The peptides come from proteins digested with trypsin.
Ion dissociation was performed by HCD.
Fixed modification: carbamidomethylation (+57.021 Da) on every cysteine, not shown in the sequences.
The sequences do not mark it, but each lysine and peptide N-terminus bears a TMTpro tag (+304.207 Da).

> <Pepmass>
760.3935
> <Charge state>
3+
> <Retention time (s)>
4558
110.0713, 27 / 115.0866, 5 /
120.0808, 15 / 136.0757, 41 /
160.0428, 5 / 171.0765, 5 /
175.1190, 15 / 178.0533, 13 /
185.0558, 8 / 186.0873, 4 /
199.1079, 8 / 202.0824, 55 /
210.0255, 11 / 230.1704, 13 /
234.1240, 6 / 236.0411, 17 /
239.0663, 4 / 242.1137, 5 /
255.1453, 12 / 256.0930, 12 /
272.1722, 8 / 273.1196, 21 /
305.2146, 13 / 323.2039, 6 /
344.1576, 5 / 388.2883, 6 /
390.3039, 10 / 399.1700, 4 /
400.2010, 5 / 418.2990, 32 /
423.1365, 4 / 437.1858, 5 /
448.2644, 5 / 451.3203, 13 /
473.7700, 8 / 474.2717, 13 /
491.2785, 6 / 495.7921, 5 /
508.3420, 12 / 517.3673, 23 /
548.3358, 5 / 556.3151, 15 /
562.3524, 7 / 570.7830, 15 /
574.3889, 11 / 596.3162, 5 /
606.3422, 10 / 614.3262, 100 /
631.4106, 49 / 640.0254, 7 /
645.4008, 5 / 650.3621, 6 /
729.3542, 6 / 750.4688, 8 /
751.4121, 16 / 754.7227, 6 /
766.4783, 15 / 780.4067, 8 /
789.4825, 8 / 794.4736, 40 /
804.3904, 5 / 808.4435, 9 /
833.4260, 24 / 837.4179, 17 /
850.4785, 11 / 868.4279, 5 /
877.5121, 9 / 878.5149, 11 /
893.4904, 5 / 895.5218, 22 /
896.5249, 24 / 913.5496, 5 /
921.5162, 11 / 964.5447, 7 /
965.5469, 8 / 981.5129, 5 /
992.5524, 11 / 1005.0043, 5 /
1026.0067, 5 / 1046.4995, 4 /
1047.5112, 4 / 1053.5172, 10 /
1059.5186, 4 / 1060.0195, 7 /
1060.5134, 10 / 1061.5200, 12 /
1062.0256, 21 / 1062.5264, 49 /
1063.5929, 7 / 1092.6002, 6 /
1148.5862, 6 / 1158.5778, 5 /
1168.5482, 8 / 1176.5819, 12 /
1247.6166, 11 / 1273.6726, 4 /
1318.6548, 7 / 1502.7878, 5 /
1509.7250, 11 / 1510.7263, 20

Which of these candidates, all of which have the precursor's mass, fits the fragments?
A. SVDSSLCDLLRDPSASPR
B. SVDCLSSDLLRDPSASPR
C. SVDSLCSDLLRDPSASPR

Choice A, SVDSSLCDLLRDPSASPR.

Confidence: confident
Fragment annotation:
- 175.1190: y1
- 272.1722: y2
- 614.3262: y6
- 729.3542: y7
- 556.3151: y10++
- 837.4179: y15++
- 606.3422: b3
- 780.4067: b5
- 893.4904: b6
- 1053.5172: b7
- 1168.5482: b8
- 833.4260: b12++
- 255.1453: y2-NH3
- 596.3162: y6-H2O
- 868.4279: y8-NH3
- 981.5129: y9-NH3
- 754.7227: p-NH3+++
- 305.2146: cleaved tag